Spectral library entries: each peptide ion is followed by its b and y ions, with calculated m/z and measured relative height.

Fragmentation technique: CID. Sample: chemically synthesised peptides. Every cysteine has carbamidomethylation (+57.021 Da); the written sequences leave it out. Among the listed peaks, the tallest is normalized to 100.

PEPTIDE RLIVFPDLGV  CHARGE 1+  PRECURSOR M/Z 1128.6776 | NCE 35
1) 482.34 <2> b4
2) 500.27 <2> y5
3) 629.41 <4> b5
4) 726.47 <2> b6
5) 841.49 <100> b7
6) 954.58 <3> b8
7) 1011.60 <5> b9

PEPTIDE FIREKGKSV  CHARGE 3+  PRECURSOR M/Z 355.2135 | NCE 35
1) 118.09 <4> y1
2) 205.12 <6> y2
3) 259.67 <10> y5++
4) 261.16 <8> b2
5) 273.66 <4> b4++
6) 324.19 <2> y6++
7) 333.21 <2> y3
8) 337.70 <19> b5++
9) 366.21 <2> b6++
10) 390.23 <26> y4
11) 402.24 <100> y7++
12) 417.26 <2> b3
13) 430.26 <58> b7++
14) 458.78 <57> y8++
15) 473.78 <45> b8++
16) 518.33 <2> y5
17) 546.30 <12> b4
18) 674.40 <2> b5
19) 731.42 <2> b6

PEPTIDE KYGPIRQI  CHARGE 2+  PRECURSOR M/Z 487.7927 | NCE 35
1) 260.16 <1> y2
2) 292.17 <12> b2
3) 313.70 <8> y5++
4) 342.21 <2> y6++
5) 349.19 <4> b3
6) 358.22 <1> b6++
7) 416.26 <7> y3
8) 422.25 <8> b7++
9) 423.75 <7> y7++
10) 529.35 <1> y4
11) 559.32 <3> b5
12) 626.40 <16> y5
13) 683.42 <100> y6
14) 715.42 <5> b6
15) 846.48 <91> y7

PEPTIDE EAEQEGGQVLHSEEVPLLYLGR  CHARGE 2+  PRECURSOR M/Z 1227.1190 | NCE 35
1) 345.22 <1> y3
2) 508.29 <15> y4
3) 587.23 <1> b5
4) 621.37 <7> y5
5) 701.27 <2> b7
6) 706.88 <1> y12++
7) 734.46 <2> y6
8) 811.87 <4> b15++
9) 812.96 <3> y14++
10) 829.33 <3> b8
11) 831.51 <100> y7
12) 905.50 <2> y16++
13) 928.40 <5> b9
14) 930.58 <26> y8
15) 934.01 <8> y17++
16) 998.53 <8> y18++
17) 1041.48 <7> b10
18) 1055.01 <11> b19++
19) 1059.62 <15> y9
20) 1062.56 <8> y19++
21) 1127.08 <5> y20++
22) 1162.60 <12> y21++
23) 1178.54 <23> b11
24) 1188.66 <16> y10
25) 1265.58 <6> b12
26) 1275.69 <57> y11
27) 1394.62 <9> b13
28) 1412.75 <60> y12
29) 1523.66 <13> b14
30) 1525.84 <38> y13
31) 1622.73 <35> b15
32) 1624.91 <19> y14
33) 1719.78 <1> b16
34) 1752.96 <1> y15
35) 1809.99 <2> y16
36) 1832.87 <3> b17
37) 1867.01 <4> y17
38) 1945.95 <6> b18

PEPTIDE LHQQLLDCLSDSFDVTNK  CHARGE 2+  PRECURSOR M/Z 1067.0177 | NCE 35
1) 362.20 <16> y3
2) 379.21 <9> b3
3) 461.27 <14> y4
4) 507.27 <10> b4
5) 576.30 <12> y5
6) 620.35 <27> b5
7) 705.84 <5> b12++
8) 723.37 <10> y6
9) 733.44 <36> b6
10) 757.35 <1> y13++
11) 810.40 <55> y7
12) 813.89 <3> y14++
13) 836.89 <3> b14++
14) 848.46 <53> b7
15) 877.92 <2> y15++
16) 886.42 <3> b15++
17) 925.43 <25> y8
18) 936.94 <3> b16++
19) 941.95 <18> y16++
20) 993.96 <10> b17++
21) 1008.49 <21> b8
22) 1010.48 <28> y17++
23) 1012.46 <63> y9
24) 1121.58 <42> b9
25) 1125.54 <24> y10
26) 1208.61 <17> b10
27) 1285.57 <86> y11
28) 1323.64 <51> b11
29) 1400.60 <100> y12
30) 1410.67 <10> b12
31) 1513.68 <74> y13
32) 1557.74 <16> b13
33) 1626.77 <37> y14
34) 1672.76 <32> b14
35) 1754.83 <20> y15
36) 1771.83 <56> b15
37) 1872.88 <11> b16
38) 1882.89 <21> y16
39) 1986.92 <3> b17

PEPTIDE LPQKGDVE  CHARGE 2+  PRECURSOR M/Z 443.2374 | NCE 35
1) 148.06 <5> y1
2) 211.14 <3> b2
3) 247.13 <2> y2
4) 338.17 <2> y6++
5) 339.20 <1> b3
6) 369.71 <10> b7++
7) 386.70 <100> y7++
8) 547.27 <3> y5
9) 639.35 <3> b6
10) 675.33 <10> y6
11) 738.41 <12> b7
12) 772.38 <9> y7

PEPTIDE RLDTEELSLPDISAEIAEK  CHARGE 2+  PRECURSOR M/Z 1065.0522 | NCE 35
1) 347.19 <9> y3
2) 385.22 <19> b3
3) 460.28 <14> y4
4) 486.27 <3> b4
5) 488.25 <2> y9++
6) 529.28 <2> b9++
7) 536.78 <1> y10++
8) 577.81 <1> b10++
9) 589.32 <9> y5
10) 593.32 <2> y11++
11) 615.31 <20> b5
12) 635.32 <5> b11++
13) 636.84 <3> y12++
14) 660.36 <10> y6
15) 691.86 <3> b12++
16) 735.38 <5> b13++
17) 744.35 <33> b6
18) 747.39 <37> y7
19) 757.90 <4> y14++
20) 770.90 <8> b14++
21) 822.42 <3> y15++
22) 835.42 <11> b15++
23) 857.44 <41> b7
24) 860.47 <67> y8
25) 872.95 <4> y16++
26) 891.96 <14> b16++
27) 927.48 <10> b17++
28) 930.46 <3> y17++
29) 944.47 <50> b8
30) 975.50 <8> y9
31) 987.00 <3> y18++
32) 992.00 <9> b18++
33) 1057.55 <73> b9
34) 1072.55 <31> y10
35) 1154.61 <5> b10
36) 1185.64 <19> y11
37) 1269.63 <100> b11
38) 1272.67 <16> y12
39) 1382.72 <45> b12
40) 1385.75 <18> y13
41) 1469.75 <12> b13
42) 1514.79 <7> y14
43) 1540.79 <15> b14
44) 1643.84 <2> y15
45) 1669.83 <37> b15
46) 1744.89 <23> y16
47) 1782.91 <26> b16
48) 1853.95 <14> b17
49) 1859.91 <2> y17
50) 1982.99 <11> b18

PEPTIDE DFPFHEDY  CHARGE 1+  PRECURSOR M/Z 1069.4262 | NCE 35
1) 563.21 <24> y4
2) 644.28 <20> b5
3) 710.28 <5> y5
4) 773.33 <43> b6
5) 807.33 <100> y6
6) 888.35 <36> b7
7) 954.40 <81> y7

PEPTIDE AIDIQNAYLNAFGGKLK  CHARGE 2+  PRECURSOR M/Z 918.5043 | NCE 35
1) 260.20 <1> y2
2) 300.16 <21> b3
3) 388.29 <2> y3
4) 413.24 <8> b4
5) 445.31 <6> y4
6) 502.33 <25> y5
7) 541.30 <6> b5
8) 555.82 <2> y10++
9) 591.34 <2> y11++
10) 648.36 <7> y12++
11) 649.40 <28> y6
12) 655.34 <7> b6
13) 712.39 <18> y13++
14) 720.44 <28> y7
15) 726.38 <19> b7
16) 768.93 <84> y14++
17) 788.91 <3> b15++
18) 826.44 <74> y15++
19) 834.48 <67> y8
20) 845.45 <5> b16++
21) 882.99 <6> y16++
22) 889.44 <20> b8
23) 947.57 <69> y9
24) 1002.53 <7> b9
25) 1110.63 <100> y10
26) 1116.57 <5> b10
27) 1181.67 <57> y11
28) 1187.61 <13> b11
29) 1295.71 <90> y12
30) 1334.67 <5> b12
31) 1391.70 <2> b13
32) 1423.77 <47> y13
33) 1448.72 <2> b14
34) 1536.85 <3> y14
35) 1576.81 <3> b15
36) 1651.88 <5> y15
37) 1689.90 <6> b16

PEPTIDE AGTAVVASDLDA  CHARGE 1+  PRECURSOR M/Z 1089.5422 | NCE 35
1) 400.22 <3> b5
2) 499.29 <11> b6
3) 570.32 <13> b7
4) 591.26 <5> y6
5) 657.36 <8> b8
6) 690.33 <15> y7
7) 772.38 <36> b9
8) 789.40 <5> y8
9) 885.47 <61> b10
10) 1000.49 <100> b11

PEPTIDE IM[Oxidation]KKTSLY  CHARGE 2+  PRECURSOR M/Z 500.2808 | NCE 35
1) 182.08 <18> y1
2) 261.13 <15> b2
3) 295.17 <8> y2
4) 309.69 <2> b5++
5) 353.20 <6> b6++
6) 370.22 <5> y6++
7) 382.20 <2> y3
8) 389.22 <3> b3
9) 409.74 <100> b7++
10) 443.74 <78> y7++
11) 483.24 <15> y4
12) 517.32 <4> b4
13) 611.34 <20> y5
14) 618.36 <6> b5
15) 705.40 <25> b6
16) 739.43 <82> y6
17) 818.48 <22> b7
18) 886.47 <4> y7

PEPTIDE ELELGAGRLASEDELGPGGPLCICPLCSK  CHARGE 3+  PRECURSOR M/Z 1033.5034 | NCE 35
1) 302.66 <2> y5++
2) 372.18 <3> b3
3) 394.18 <15> y3
4) 413.72 <8> b8++
5) 439.22 <9> y7++
6) 470.27 <11> b9++
7) 485.26 <9> b4
8) 505.79 <8> b10++
9) 507.26 <14> y4
10) 542.28 <8> b5
11) 549.30 <5> b11++
12) 575.77 <3> y9++
13) 604.31 <54> y5
14) 613.32 <8> b6
15) 624.30 <12> y10++
16) 652.81 <18> y11++
17) 670.34 <5> b7
18) 671.34 <11> b13++
19) 681.32 <12> y12++
20) 729.85 <100> y13++
21) 735.86 <11> b14++
22) 758.36 <77> y14++
23) 764.34 <66> y6
24) 792.40 <22> b15++
25) 814.90 <22> y15++
26) 820.91 <28> b16++
27) 826.44 <11> b8
28) 869.44 <14> b17++
29) 877.43 <40> y7
30) 879.42 <22> y16++
31) 897.95 <37> b18++
32) 926.46 <38> b19++
33) 936.94 <28> y17++
34) 939.53 <40> b9
35) 974.98 <35> b20++
36) 1001.46 <63> y18++
37) 1010.56 <34> b10
38) 1037.46 <11> y8
39) 1044.97 <9> y19++
40) 1080.49 <18> y20++
41) 1097.59 <14> b11
42) 1111.54 <20> b22++
43) 1137.03 <14> y21++
44) 1150.54 <20> y9
45) 1168.08 <48> b23++
46) 1215.08 <15> y22++
47) 1226.64 <17> b12
48) 1243.60 <14> y23++
49) 1247.59 <63> y10
50) 1279.11 <17> y24++
51) 1296.63 <23> b25++
52) 1304.62 <28> y11
53) 1307.62 <29> y25++
54) 1341.66 <17> b13
55) 1353.17 <31> b26++
56) 1361.64 <12> y12
57) 1364.17 <18> y26++
58) 1428.69 <31> y27++
59) 1433.18 <5> b27++
60) 1458.69 <5> y13
61) 1470.71 <20> b14
62) 1476.70 <25> b28++
63) 1485.23 <12> y28++
64) 1515.71 <17> y14
65) 1583.79 <32> b15
66) 1628.80 <5> y15
67) 1640.81 <23> b16
68) 1794.89 <8> b18

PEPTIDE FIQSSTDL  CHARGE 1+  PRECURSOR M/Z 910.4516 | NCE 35
1) 261.16 <2> b2
2) 348.18 <2> y3
3) 389.22 <18> b3
4) 435.21 <3> y4
5) 476.25 <16> b4
6) 522.24 <6> y5
7) 563.28 <12> b5
8) 650.30 <29> y6
9) 664.33 <16> b6
10) 763.38 <3> y7
11) 779.36 <100> b7

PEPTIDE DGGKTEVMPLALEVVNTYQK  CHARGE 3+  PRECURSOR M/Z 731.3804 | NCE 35
1) 275.17 <8> y2
2) 344.17 <1> b7++
3) 358.17 <1> b4
4) 438.23 <27> y3
5) 458.22 <6> b9++
6) 459.22 <3> b5
7) 490.76 <3> y8++
8) 514.76 <6> b10++
9) 539.28 <28> y4
10) 547.30 <5> y9++
11) 550.28 <45> b11++
12) 582.82 <2> y10++
13) 588.26 <3> b6
14) 606.82 <25> b12++
15) 639.36 <5> y11++
16) 653.33 <59> y5
17) 671.34 <91> b13++
18) 687.33 <30> b7
19) 720.87 <85> b14++
20) 752.39 <56> y6
21) 753.41 <25> y13++
22) 770.41 <52> b15++
23) 802.94 <1> y14++
24) 818.37 <36> b8
25) 827.43 <29> b16++
26) 851.46 <28> y7
27) 867.46 <2> y15++
28) 877.95 <49> b17++
29) 915.42 <4> b9
30) 959.48 <30> b18++
31) 980.50 <19> y8
32) 982.03 <11> y17++
33) 1010.54 <1> y18++
34) 1023.51 <100> b19++
35) 1028.51 <7> b10
36) 1093.59 <7> y9
37) 1099.55 <11> b11
38) 1164.63 <2> y10
39) 1212.63 <5> b12
40) 1341.67 <2> b13